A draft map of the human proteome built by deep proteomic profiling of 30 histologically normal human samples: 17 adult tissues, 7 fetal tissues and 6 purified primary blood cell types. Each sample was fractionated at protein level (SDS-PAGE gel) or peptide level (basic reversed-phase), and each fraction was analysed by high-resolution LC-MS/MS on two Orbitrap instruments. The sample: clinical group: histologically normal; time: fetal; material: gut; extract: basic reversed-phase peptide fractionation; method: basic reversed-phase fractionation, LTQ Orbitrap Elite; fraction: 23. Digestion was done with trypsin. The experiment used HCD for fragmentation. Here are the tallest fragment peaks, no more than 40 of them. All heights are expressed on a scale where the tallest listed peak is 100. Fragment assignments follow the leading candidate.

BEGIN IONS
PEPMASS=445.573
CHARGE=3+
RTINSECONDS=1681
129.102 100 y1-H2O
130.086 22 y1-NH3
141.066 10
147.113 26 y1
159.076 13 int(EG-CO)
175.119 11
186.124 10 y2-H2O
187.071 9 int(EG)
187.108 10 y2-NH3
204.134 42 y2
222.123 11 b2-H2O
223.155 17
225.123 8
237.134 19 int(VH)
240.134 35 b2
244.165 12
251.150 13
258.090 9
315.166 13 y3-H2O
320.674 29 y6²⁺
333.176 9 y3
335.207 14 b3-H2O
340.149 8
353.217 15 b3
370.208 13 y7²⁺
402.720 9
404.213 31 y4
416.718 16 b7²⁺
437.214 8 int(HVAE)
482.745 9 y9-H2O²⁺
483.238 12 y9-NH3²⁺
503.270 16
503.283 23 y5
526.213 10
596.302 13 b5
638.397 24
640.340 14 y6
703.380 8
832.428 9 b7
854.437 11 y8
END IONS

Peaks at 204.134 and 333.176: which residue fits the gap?
The peaks are 129.042 apart, matching glutamate (E) with residue mass 129.043.

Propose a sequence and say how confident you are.
1) (-17.03)-QKLQDVHVAEGK (99%)

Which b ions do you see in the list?
b2, b3, b5 and b7.

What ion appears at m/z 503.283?
The peak at m/z 503.283 is y5: the last 5 residues (VAEGK), charge 1+.

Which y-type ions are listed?
y1, y2, y3, y4, y5, y6, y7 and y8.

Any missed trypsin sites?
Count: 1. Location: after K2.